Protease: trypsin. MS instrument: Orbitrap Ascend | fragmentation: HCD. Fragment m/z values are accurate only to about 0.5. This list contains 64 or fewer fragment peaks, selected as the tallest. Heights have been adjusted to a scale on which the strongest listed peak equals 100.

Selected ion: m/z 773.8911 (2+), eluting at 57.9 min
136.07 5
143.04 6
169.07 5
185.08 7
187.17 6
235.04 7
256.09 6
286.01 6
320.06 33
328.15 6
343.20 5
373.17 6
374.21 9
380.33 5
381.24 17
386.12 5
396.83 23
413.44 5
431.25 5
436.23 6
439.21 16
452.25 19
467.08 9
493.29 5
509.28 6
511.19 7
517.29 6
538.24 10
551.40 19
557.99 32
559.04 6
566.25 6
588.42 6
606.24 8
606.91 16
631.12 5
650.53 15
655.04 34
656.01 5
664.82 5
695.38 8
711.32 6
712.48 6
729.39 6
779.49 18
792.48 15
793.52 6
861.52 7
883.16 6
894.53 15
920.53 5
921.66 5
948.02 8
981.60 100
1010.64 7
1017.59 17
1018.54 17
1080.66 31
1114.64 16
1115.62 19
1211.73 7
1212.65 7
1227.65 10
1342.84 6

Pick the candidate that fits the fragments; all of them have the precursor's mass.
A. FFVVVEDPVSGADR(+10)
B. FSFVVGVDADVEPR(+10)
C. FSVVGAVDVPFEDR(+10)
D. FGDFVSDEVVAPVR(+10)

Select D (FGDFVSDEVVAPVR(+10)).

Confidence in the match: very high, 99%
Annotated peaks:
981.60 → y(9)
320.06 → b(3)
1080.66 → y(10)
452.25 → y(4)
551.40 → y(5)
779.49 → y(7)
381.24 → y(3)
439.21 → a(4)
650.53 → y(6)
894.53 → y(8)
1227.65 → y(11)
538.24 → a(5)
467.08 → b(4)
185.08 → y(1)
1342.84 → y(12)
566.25 → b(5)
187.17 → b(2)-H2O